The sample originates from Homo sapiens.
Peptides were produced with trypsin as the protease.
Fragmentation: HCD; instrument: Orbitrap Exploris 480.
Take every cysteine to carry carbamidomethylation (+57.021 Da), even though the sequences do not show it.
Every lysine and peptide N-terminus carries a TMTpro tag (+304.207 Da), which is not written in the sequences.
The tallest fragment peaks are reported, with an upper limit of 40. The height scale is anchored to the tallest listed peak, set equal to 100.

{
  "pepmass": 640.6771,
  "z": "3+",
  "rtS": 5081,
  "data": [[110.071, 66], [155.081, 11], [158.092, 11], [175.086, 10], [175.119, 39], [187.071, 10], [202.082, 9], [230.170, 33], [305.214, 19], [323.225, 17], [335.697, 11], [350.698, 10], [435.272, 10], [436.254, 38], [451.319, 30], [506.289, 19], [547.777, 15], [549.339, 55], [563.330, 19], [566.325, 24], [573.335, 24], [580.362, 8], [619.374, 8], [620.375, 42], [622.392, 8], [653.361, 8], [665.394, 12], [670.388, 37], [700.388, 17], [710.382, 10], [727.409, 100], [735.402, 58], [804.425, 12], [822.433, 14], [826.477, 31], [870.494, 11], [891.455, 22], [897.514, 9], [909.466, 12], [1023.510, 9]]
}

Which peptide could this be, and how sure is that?
MLADSSNAVGPPTTVR, 99%

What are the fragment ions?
{"int GP": 155.081, "y1-NH3": 158.092, "y1": 175.119, "int AD": 187.071, "int SN": 202.082, "cleaved tag": 305.214, "y6++": 335.697, "b1": 436.254, "b2": 549.339, "y5": 573.335, "b3": 620.375, "y6-NH3": 653.361, "y6": 670.388, "y7-NH3": 710.382, "y7": 727.409, "b4": 735.402, "b5-H2O": 804.425, "b5": 822.433, "y8": 826.477, "b6-H2O": 891.455, "y9": 897.514, "b6": 909.466, "b7": 1023.510}

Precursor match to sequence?
Computed m/z 640.6775, giving -0.6 ppm error.

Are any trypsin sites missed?
No.